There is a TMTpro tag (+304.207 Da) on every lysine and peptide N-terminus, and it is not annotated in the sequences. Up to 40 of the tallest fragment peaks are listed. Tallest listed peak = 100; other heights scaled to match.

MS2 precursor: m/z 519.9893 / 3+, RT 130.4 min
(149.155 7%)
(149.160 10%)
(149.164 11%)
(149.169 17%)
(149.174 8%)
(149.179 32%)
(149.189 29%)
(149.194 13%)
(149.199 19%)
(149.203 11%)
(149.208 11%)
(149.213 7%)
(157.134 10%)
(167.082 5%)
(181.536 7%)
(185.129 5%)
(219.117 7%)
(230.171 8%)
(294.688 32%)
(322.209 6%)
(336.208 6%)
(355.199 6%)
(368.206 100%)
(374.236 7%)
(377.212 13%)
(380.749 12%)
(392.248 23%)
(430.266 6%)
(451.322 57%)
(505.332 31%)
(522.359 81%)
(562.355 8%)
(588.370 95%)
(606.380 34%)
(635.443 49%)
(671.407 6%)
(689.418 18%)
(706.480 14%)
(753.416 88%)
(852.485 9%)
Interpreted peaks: 451.322: y1, 522.359: y2, 635.443: y3, 706.480: y4, 392.248: b1, 505.332: b2, 606.380: b3, 753.416: b4, 852.485: b5, 588.370: b3-H2O, 689.418: b4-CH4SO, 157.134: internal AL-CO, 185.129: internal AL
Match: SLTM(ox)VALAK
Estimated probability: 0.99
Elemental formula: C57[13C]14H126N12[15N]4O19S
Mass error: +0.2 ppm
Bonds covered: 8 of 8
Order not fixed by the main ion series: none

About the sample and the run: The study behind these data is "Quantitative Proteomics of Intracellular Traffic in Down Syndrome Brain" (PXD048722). This sample is of Mus musculus origin. The study asks whether chronic fluoxetine treatment in young adulthood changes the synaptic proteome of the cerebral cortex in the Ts65Dn Down syndrome mouse model compared with euploid littermates. Male trisomic and euploid mice received fluoxetine or water from 28 to 88 days of age (4 per group), and synaptic fractions were compared by multiplexed quantitative proteomics. Conditions of this sample: strain: Ts65Dn x B6C3F1 offspring; material: cerebral cortex synaptic fraction; extract: Triton-insoluble synaptic fraction. The enzyme used for digestion was trypsin. MS used: Orbitrap Fusion.